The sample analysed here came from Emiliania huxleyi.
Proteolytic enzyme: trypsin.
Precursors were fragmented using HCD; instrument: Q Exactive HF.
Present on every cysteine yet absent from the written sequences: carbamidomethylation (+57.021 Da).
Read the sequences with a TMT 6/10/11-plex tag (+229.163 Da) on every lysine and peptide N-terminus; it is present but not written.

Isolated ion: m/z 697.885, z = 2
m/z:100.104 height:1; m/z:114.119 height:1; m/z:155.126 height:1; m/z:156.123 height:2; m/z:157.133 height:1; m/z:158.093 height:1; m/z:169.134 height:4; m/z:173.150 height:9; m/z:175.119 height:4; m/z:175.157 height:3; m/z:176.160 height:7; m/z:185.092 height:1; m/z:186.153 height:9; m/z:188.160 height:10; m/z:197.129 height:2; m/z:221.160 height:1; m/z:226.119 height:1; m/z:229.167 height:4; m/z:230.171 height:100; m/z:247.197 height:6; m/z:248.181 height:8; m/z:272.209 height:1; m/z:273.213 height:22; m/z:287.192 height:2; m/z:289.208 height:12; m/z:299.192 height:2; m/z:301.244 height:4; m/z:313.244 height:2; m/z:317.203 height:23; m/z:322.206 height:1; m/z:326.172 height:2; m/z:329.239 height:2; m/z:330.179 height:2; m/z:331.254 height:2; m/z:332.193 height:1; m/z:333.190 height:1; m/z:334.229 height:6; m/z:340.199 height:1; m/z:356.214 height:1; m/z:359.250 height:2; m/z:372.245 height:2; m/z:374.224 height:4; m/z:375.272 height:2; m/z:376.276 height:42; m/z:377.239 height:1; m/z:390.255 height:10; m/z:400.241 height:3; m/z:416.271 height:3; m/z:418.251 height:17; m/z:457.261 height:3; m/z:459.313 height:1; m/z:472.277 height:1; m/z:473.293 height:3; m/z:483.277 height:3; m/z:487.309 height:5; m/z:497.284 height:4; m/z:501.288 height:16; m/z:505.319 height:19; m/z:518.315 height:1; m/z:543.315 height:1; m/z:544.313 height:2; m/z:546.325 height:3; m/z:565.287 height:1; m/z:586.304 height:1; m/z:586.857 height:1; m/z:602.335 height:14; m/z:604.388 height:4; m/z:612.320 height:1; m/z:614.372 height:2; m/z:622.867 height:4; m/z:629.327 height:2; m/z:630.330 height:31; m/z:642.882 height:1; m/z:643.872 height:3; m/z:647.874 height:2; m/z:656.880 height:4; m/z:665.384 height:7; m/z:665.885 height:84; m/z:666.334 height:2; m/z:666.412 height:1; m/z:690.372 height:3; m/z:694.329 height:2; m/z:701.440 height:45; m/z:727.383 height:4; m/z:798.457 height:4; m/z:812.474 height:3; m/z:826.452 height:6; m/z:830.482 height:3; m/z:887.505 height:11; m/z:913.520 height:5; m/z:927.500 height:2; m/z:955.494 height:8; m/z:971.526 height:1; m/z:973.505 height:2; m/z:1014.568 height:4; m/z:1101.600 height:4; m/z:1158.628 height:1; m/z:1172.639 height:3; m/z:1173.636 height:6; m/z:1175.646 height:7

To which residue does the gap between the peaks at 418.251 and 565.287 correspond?
The spacing comes out at 147.036. That corresponds to methionine (M) with oxidation, residue mass 147.035.

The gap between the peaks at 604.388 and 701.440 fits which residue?
Observed difference: 97.052. Matching residue: proline (P). Residue mass: 97.053.

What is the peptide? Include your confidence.
STM[Oxidation]EPVEK
How sure: 99%

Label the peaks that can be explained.
m/z 230.171: intact tag
m/z 289.208: a1+
m/z 317.203: b1+
m/z 326.172: EPV internal
m/z 359.250: y1-NH3+
m/z 376.276: y1+
m/z 390.255: a2+
m/z 400.241: b2-H2O+
m/z 418.251: b2+
m/z 487.309: y2-H2O+
m/z 501.288: b3-CH4SO+
m/z 505.319: y2+
m/z 565.287: b3+
m/z 604.388: y3+
m/z 630.330: b4-CH4SO+
m/z 665.885: precursor-CH4SO++
m/z 666.334: a4+
m/z 694.329: b4+
m/z 701.440: y4+
m/z 727.383: b5-CH4SO+
m/z 812.474: y5-H2O+
m/z 826.452: b6-CH4SO+
m/z 830.482: y5+
m/z 913.520: y6-CH4SO+
m/z 955.494: b7-CH4SO+
m/z 1014.568: y7-CH4SO+

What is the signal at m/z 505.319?
For m/z 505.319, the assignment is y2+: the last 2 residues (EK), charge 1+.

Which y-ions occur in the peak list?
y1, y2, y3, y4 and y5.

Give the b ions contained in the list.
b1, b2, b3 and b4.

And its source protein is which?
Heat shock protein 70 (EMIHUDRAFT_441734, R1DD63), residues 318 to 325 (other genes whose proteins hold it: 4).